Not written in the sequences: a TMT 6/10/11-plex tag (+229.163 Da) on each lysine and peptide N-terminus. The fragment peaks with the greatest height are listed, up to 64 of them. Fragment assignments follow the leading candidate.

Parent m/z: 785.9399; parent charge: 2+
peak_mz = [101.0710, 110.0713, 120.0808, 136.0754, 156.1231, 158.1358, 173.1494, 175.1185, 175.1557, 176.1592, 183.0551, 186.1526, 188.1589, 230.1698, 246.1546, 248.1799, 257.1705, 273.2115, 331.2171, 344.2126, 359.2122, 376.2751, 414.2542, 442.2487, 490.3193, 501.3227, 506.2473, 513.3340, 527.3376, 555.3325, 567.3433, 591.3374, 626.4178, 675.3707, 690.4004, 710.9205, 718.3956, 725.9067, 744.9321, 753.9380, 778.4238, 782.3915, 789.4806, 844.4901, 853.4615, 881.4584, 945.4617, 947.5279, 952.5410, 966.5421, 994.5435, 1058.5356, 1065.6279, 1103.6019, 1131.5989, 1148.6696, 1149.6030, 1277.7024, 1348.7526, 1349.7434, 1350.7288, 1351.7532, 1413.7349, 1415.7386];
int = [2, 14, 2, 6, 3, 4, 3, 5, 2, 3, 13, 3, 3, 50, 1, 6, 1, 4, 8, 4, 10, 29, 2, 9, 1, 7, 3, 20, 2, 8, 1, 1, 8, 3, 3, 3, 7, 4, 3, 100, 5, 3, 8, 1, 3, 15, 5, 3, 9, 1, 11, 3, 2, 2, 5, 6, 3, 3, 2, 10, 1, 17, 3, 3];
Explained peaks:
- precursor-CH4SO++, 753.9380
- intact tag, 230.1698
- y1, 376.2751
- y2, 513.3340
- b5-CH4SO, 881.4584
- immonium H, 110.0713
- b6-CH4SO, 994.5435
- b1, 359.2122
- y5, 952.5410
- b2-CH4SO, 442.2487
- y4, 789.4806
- b3-CH4SO, 555.3325
- y3, 626.4178
- a1, 331.2171
- b4-CH4SO, 718.3956
- y7-CH4SO, 1148.6696
- immonium Y, 136.0754
- b7-CH4SO, 1131.5989
- b5, 945.4617
- b4, 782.3915
- b2, 506.2473
- b6, 1058.5356
- y6, 1065.6279
- a3, 591.3374
Peptide call: EM(ox)IYYLHK, probability 0.99
PTMs: oxidation on M2; Theoretical neutral mass: 1569.8631 Da; Error: +1.4 ppm; Intensity explained: 70%; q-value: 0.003; Neutral mass: 1569.865 Da; Order not fixed by the main ion series: none

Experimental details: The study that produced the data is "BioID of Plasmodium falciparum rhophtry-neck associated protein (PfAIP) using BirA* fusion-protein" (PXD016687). Origin (species): Plasmodium falciparum. Conditions of this sample: material: schizont-infected erythrocytes; genotype: PfAIP-2xFKBP-GFP with mCherry-FRB-BirA* ligase; extract: streptavidin enrichment of biotinylated proteins; method: TMT labelling, nanoLC-MS/MS Q Exactive Plus, positive DDA; mixed samples: rapalog-treated and untreated. Proteolysis: trypsin.